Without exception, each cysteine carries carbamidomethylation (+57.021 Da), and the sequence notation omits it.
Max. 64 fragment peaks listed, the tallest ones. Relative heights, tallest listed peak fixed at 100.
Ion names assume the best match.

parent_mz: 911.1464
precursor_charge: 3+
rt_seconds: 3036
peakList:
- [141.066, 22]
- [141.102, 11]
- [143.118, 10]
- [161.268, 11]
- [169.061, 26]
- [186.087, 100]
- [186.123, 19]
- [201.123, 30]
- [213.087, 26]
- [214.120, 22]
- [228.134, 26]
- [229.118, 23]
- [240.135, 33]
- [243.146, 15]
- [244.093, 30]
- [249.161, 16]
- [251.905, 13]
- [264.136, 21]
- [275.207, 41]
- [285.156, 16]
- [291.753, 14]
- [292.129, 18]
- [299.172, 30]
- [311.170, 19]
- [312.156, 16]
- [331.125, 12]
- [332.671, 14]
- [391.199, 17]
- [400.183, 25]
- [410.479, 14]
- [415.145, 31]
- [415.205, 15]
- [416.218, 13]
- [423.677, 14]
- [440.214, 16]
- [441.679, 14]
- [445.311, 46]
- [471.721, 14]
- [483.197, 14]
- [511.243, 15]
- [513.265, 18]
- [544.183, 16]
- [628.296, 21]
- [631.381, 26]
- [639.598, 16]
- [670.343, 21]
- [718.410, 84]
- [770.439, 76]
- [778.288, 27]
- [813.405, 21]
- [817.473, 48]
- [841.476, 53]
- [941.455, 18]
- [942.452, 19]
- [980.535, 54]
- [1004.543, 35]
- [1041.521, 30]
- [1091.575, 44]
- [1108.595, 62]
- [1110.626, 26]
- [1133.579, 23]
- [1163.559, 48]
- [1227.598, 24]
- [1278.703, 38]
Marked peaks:
ion	m/z
y2	275.207
y4	445.311
y6	631.381
y7	718.410
y8	817.473
y9	980.535
y10	1108.595
y12	1278.703
b2	186.087
b3	285.156
b4	400.183
b5	513.265
b6	628.296
y10-NH3	1091.575
b2-NH3	169.061
b22-H2O++	1163.559
internal-NV-CO	186.123
internal-DL-CO	201.123
internal-NV	214.120
internal-IN	228.134
internal-DL	229.118
internal-NK	243.146
internal-NE	244.093
internal-QY	292.129
internal-VQA	299.172
internal-SADG	331.125
internal-VQY	391.199
Best match: ANVDLDINKNEVQAVQYVSADGLKK (confidence 0.99)
Bonds covered: 13 of 24 | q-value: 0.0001 | Source protein: isopentenyl-diphosphate Delta-isomerase (MMYC01_205914, A0A175W387)

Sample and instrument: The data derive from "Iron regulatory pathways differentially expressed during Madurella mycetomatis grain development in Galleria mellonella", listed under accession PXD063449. Sample organism: Madurella mycetomatis. Protein cleavage by trypsin. The instrument in this experiment was Q Exactive; ions were fragmented by HCD.